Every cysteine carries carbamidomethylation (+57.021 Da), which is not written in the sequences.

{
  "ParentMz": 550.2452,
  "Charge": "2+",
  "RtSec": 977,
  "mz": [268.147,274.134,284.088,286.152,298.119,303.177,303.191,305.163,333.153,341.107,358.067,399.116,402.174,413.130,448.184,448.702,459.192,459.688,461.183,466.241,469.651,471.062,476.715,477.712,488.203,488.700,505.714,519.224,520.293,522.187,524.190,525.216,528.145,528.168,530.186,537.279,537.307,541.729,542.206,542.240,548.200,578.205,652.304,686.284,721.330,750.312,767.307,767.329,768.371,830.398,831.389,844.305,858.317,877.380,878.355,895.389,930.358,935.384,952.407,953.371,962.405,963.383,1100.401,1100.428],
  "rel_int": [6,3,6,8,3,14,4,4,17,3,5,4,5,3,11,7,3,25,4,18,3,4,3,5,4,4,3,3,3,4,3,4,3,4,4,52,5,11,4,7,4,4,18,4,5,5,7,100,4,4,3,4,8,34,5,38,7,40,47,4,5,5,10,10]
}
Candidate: FGQN[+0.9840]DAYGAR
Match probability: 99%
Mods: deamidation on N4; Molecular formula: C47H66N14O17; Explained intensity: 65%; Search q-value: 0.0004; Species: Caulobacter vibrioides; Measured neutral mass: 1098.476 Da; Order not shown by the fragments: G8-R10
Labelled peaks: 286.152 (y3-NH3) | 303.177 (y3) | 305.163 (a3) | 333.153 (b3) | 448.184 (b4) | 466.241 (y4) | 476.715 (y9^2) | 537.279 (y5) | 541.729 (precursor-NH3^2) | 652.304 (y6) | 750.312 (y7-NH3) | 767.329 (y7) | 877.380 (y8-H2O) | 878.355 (y8-NH3) | 895.389 (y8) | 935.384 (y9-NH3) | 952.407 (y9)

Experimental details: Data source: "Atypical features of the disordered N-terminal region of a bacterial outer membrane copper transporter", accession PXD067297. The sample originates from Caulobacter vibrioides NA1000. Recorded for this sample: strain: NA1000; medium: PYE. Digested with trypsin. Run on timsTOF Pro.